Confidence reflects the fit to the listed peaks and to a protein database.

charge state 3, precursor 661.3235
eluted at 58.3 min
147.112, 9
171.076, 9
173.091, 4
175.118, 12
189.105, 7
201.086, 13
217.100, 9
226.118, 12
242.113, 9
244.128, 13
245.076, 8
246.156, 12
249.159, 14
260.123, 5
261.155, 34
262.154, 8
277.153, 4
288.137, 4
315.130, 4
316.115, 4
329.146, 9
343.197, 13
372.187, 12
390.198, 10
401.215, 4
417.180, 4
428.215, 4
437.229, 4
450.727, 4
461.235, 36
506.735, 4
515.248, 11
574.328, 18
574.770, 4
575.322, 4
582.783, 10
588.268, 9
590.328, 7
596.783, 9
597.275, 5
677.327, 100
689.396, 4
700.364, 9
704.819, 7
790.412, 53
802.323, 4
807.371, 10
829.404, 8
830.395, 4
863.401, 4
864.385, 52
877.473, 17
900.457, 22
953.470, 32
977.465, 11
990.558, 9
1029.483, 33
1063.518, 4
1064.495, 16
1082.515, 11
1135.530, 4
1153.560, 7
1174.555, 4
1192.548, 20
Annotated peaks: 147.112 = y1+, 261.155 = y2+, 390.198 = y3+, 461.235 = y4+, 574.328 = y5+, 677.327 = y6+, 790.412 = y7+, 953.470 = y8+, 1082.515 = y9+, 1153.560 = y10+, 343.197 = b3+, 700.364 = b6+, 829.404 = b7+, 900.457 = b8+, 450.727 = b8++, 1029.483 = b9+, 515.248 = b9++, 1192.548 = b10+, 596.783 = b10++, 704.819 = b12++, 244.128 = y2-NH3+, 372.187 = y3-H2O+, 1064.495 = y9-H2O+, 1135.530 = y10-H2O+, 506.735 = b9-NH3++, 1174.555 = b10-H2O+, 588.268 = b10-NH3++, 173.091 = internal EA-CO, 189.105 = internal IC-CO, 201.086 = internal EA, 217.100 = internal IC, 245.076 = internal DE, 249.159 = internal YI-CO, 277.153 = internal YI, 288.137 = internal CIA, 315.130 = internal AEN, 316.115 = internal DEA, 417.180 = internal CIAE, 428.215 = internal IAEN
Putative peptide: KVDKNDEAEYICIAENK
Confidence: 99%
Modifications: none
Calculated monoisotopic mass: 1980.9463 Da
Mass error: +1.2 ppm
Backbone bonds with an ion: 12 of 16
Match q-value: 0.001
Protein: Neural cell adhesion molecule 1 (NCAM1, P13591)
Position in protein: 276-292
Species: Homo sapiens
Precursor neutral mass: 1980.949 Da
Order not shown by the fragments: K1-D3, K4-D6

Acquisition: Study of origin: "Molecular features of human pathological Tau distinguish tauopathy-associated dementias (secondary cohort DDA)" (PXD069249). Organism: Homo sapiens. The digesting enzyme was trypsin. Instrument = Q Exactive HF; fragmentation = HCD.